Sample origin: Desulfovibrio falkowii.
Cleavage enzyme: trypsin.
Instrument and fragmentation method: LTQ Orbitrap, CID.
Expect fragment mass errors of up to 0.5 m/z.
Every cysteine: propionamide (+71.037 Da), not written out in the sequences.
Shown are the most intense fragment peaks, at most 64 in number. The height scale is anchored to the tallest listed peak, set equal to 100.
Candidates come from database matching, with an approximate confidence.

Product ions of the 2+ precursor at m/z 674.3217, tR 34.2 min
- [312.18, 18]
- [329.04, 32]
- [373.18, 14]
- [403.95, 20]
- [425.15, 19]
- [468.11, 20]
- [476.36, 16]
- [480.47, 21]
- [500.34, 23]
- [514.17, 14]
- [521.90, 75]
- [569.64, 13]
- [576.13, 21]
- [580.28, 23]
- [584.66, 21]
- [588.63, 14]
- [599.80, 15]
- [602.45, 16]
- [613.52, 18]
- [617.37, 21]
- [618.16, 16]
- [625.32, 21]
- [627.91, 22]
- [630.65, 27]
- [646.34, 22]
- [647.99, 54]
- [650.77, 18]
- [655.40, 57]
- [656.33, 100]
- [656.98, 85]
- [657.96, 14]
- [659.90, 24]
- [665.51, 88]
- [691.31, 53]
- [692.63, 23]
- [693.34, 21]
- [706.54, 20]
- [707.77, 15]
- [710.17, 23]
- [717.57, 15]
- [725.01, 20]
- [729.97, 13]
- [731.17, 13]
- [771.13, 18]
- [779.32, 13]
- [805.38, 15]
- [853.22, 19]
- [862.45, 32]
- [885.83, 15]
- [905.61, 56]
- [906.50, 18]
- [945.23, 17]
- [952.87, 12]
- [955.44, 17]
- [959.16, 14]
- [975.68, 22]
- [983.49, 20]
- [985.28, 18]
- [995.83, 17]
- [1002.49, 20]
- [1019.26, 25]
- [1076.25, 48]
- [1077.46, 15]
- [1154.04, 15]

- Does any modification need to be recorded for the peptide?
  No, none to report.

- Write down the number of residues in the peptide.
  Length: 13 residues.

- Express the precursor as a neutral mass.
  1346.629 Da, where the mass equals 2 times (m/z − 1.00728).

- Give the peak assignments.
  329.04 is y3 +PGR | 476.36 is y4 +F | 691.31 is y6 +NT | 805.38 is y7 +N | 862.45 is y8 +G | 617.37 is y12^2 | 373.18 is b4 | 656.98 is b7 +IGN | 771.13 is b8 +N | 1019.26 is b10 +TF | 468.11 is b5-H2O | 665.51 is precursor-H2O^2 | 657.96 is b7 isotope

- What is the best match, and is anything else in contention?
  1) NNGSIGNNTFPGR [99%]